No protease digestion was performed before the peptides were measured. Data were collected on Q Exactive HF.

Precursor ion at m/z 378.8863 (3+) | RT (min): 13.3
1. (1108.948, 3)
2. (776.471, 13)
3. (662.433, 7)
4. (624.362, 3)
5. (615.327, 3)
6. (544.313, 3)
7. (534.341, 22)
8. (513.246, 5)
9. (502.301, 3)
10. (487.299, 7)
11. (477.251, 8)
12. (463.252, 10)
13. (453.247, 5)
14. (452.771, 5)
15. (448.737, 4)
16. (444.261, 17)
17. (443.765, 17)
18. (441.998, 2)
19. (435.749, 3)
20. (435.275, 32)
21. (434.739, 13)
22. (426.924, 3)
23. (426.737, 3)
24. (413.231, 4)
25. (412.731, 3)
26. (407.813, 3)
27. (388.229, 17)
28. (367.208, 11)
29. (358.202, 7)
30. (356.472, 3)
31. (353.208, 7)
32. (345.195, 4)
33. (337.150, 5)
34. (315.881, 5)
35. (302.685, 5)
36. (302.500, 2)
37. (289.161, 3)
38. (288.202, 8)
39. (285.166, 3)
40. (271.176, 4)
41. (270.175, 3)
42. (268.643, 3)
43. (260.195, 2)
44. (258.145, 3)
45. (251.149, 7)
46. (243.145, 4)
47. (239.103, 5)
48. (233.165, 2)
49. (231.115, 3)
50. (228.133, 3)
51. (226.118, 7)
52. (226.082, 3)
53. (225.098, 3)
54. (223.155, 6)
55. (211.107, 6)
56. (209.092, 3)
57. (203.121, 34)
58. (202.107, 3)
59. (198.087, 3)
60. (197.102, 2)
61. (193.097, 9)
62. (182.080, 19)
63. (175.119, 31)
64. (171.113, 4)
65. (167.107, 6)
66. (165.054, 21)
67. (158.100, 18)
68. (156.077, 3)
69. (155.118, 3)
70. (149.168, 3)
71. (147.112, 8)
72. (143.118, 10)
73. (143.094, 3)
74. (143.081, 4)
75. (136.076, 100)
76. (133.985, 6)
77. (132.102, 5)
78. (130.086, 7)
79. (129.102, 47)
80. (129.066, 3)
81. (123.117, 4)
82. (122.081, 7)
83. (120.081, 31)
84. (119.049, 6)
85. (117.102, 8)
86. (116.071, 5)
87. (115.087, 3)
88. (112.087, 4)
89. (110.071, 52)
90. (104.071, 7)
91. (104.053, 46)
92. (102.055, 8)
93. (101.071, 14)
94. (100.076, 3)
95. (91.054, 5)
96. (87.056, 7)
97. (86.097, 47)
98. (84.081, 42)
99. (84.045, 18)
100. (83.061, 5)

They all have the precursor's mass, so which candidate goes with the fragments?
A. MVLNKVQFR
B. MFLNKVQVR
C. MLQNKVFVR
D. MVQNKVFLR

Answer: D

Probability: 0.99
Fragment assignments:
m/z 84.045: imm Q-NH3
m/z 84.081: imm K-NH3
m/z 86.097: imm L/I
m/z 87.056: imm N
m/z 101.071: imm Q
m/z 104.053: imm M
m/z 112.087: imm R-NH3
m/z 120.081: imm F
m/z 175.119: y1
m/z 203.121: a2
m/z 231.115: b2
m/z 271.176: y2-NH3
m/z 288.202: y2
m/z 435.275: y3
m/z 444.261: y7-NH3++
m/z 452.771: y7++
m/z 502.301: y8++
m/z 534.341: y4
m/z 662.433: y5
m/z 776.471: y6